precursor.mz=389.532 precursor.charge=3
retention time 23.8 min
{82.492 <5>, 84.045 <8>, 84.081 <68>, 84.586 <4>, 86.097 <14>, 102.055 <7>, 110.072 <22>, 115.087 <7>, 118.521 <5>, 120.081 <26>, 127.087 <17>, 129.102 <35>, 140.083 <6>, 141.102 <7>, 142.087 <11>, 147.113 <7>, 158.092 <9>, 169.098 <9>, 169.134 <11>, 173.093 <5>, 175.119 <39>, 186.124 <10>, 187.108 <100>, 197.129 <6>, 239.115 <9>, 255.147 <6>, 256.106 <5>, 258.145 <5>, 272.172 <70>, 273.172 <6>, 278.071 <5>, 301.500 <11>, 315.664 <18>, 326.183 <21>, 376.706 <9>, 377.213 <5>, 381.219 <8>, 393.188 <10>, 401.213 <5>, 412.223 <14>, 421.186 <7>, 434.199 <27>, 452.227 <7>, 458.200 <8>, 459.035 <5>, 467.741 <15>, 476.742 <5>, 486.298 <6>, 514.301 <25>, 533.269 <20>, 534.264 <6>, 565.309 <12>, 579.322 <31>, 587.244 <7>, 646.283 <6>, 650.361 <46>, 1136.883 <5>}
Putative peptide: DVEATHIEPR (confidence 99%)
Modified residues: none | Chemical formula: C49H79N15O18 | Calculated mass: 1165.5728 Da | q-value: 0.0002 | Stretches of unproven order: D1-V2
Ion assignments:
187.108 a2
272.172 y2
175.119 y1
514.301 y4
110.072 H immonium
326.183 y5++
467.741 y8-H2O++
86.097 L/I immonium
412.223 y7++
239.115 internal TH
376.706 y6++
158.092 y1-NH3
84.045 E-H2O immonium
102.055 E immonium
255.147 y2-NH3
476.742 y8++
401.213 y3
173.093 internal AT

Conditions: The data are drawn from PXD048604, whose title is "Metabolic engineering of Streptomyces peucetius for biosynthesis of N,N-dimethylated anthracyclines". Species sampled: Streptomyces peucetius subsp. caesius. Proteins were subjected to digestion with trypsin. Instrument: Q Exactive HF (fragmentation by HCD).